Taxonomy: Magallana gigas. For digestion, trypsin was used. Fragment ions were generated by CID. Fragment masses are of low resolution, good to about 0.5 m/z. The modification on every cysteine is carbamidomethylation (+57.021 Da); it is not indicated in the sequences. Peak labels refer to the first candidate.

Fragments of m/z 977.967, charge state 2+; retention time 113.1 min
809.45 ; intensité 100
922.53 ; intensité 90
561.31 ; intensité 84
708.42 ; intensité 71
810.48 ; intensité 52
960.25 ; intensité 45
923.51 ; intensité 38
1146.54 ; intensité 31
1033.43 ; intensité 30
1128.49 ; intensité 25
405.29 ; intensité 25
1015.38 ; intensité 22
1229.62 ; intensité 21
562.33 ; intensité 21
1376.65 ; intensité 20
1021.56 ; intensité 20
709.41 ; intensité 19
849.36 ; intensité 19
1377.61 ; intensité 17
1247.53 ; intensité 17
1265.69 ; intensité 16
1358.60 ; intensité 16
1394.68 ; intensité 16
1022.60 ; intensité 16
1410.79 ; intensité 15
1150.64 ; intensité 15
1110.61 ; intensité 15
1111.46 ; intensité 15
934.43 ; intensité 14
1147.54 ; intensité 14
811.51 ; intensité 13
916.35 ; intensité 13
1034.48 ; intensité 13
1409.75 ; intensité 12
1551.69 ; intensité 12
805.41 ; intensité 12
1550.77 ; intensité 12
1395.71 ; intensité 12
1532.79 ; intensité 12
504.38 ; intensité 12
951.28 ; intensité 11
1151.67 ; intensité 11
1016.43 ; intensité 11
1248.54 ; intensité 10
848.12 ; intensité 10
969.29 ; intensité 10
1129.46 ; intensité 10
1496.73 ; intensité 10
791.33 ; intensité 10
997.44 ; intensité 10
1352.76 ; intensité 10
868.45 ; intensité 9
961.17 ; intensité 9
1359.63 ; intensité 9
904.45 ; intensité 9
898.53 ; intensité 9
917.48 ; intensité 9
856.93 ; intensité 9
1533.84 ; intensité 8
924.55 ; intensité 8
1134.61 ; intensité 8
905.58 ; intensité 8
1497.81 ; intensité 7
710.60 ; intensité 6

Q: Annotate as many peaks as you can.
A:
405.29: y3 +TER
504.38: y4 +V
561.31: y5 +G
708.42: y6 +F
809.45: y7 +T
922.53: y8 +L
1021.56: y9 +V
1150.64: y10 +E
1265.69: y11 +D
1352.76: y12 +S
1409.75: y13 +G
1496.73: y14 +S
856.93: y16^2 +TD
805.41: b8
934.43: b9 +E
1033.43: b10 +V
1146.54: b11 +L
1247.53: b12 +T
1394.68: b13 +F
1550.77: b15 +GV
916.35: b9-H2O
1015.38: b10-H2O
1128.49: b11-H2O
1229.62: b12-H2O
1376.65: b13-H2O
1532.79: b15-H2O
904.45: y8-H2O or y17-H2O^2
562.33: y5 isotope
709.41: y6 isotope
810.48: y7 isotope
917.48: b9-H2O isotope
923.51: y8 isotope
1016.43: b10-H2O isotope
1022.60: y9 isotope
1034.48: b10 isotope
1129.46: b11-H2O isotope
1147.54: b11 isotope
1151.67: y10 isotope
1248.54: b12 isotope
1377.61: b13-H2O isotope
1395.71: b13 isotope
1497.81: y14 isotope
1533.84: b15-H2O isotope
1551.69: b15 isotope

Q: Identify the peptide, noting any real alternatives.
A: ELTDSGSDEVLTFGVTER
ID confidence: 99%

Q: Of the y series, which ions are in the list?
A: y3, y4, y5, y6, y7, y8, y9, y10, y11, y12, y13, y14 and y16.

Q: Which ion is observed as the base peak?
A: The ion at m/z 809.45 is y7, corresponding to the last 7 residues (TFGVTER), charge 1+.